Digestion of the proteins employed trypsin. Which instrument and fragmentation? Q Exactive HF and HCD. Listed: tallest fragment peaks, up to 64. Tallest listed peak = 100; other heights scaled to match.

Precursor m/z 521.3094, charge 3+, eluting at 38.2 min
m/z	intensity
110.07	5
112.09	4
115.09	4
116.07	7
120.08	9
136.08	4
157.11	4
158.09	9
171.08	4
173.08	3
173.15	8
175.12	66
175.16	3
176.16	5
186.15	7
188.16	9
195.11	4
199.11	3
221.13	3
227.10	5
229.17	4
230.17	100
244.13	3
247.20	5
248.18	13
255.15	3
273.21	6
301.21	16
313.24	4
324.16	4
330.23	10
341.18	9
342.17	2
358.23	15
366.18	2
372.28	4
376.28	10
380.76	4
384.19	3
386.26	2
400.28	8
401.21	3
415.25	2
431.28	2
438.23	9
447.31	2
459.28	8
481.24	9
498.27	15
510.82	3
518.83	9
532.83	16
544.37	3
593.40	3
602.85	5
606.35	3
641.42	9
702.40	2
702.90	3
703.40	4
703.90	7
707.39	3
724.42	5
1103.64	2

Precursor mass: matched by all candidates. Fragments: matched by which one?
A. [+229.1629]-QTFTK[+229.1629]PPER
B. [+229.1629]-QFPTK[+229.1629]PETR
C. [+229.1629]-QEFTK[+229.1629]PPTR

Option A.

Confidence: very high, 99%
Peak labels: 175.12 y_1, 401.21 y_3, 498.27 y_4, 1103.64 y_7, 602.85 y_8(2+), 358.23 b_1, 459.28 b_2, 606.35 b_3, 707.39 b_4, 532.83 b_5(2+), 157.11 y_1-H2O, 158.09 y_1-NH3, 384.19 y_3-NH3, 481.24 y_4-NH3, 330.23 a_1, 431.28 a_2, 324.16 int. PPE, 112.09 immonium R-NH3, 120.08 immonium F, 230.17 whole tag